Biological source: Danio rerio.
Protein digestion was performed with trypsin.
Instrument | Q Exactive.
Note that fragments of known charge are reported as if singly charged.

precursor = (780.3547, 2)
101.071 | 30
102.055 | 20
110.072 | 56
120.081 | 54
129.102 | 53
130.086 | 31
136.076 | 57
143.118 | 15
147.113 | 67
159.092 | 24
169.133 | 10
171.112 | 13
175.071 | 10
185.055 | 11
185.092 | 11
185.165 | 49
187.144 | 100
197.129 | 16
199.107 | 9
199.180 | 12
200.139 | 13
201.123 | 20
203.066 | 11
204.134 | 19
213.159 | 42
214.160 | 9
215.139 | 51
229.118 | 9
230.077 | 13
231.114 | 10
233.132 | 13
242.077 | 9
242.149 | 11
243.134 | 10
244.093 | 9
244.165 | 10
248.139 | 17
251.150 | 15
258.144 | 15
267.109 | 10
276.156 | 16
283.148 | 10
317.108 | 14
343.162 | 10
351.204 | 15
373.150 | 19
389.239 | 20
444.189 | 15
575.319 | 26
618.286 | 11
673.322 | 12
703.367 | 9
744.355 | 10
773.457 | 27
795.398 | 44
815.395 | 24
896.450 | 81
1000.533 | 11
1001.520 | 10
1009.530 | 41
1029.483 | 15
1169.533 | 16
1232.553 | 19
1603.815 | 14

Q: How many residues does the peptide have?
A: Its length is 14 residues.

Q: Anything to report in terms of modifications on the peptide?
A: Yes. On the peptide: oxidation on M6.

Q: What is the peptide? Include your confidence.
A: DSGGSM(ox)ITGYWLEK (confidence 99%)

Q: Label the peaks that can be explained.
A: {"147.113": "y(1)", "276.156": "y(2)", "389.239": "y(3)", "575.319": "y(4)", "795.398": "y(6)", "896.450": "y(7)", "1009.530": "y(8)", "203.066": "b(2)", "317.108": "b(4)", "129.102": "y(1)-H2O", "130.086": "y(1)-NH3", "258.144": "y(2)-H2O", "185.055": "b(2)-H2O", "242.077": "b(3)-H2O", "175.071": "a(2)", "102.055": "E immonium", "136.076": "Y immonium", "159.092": "W immonium"}

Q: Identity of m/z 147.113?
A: The peak at m/z 147.113 is the ion y(1), which here means the last residue (K), charge 1+.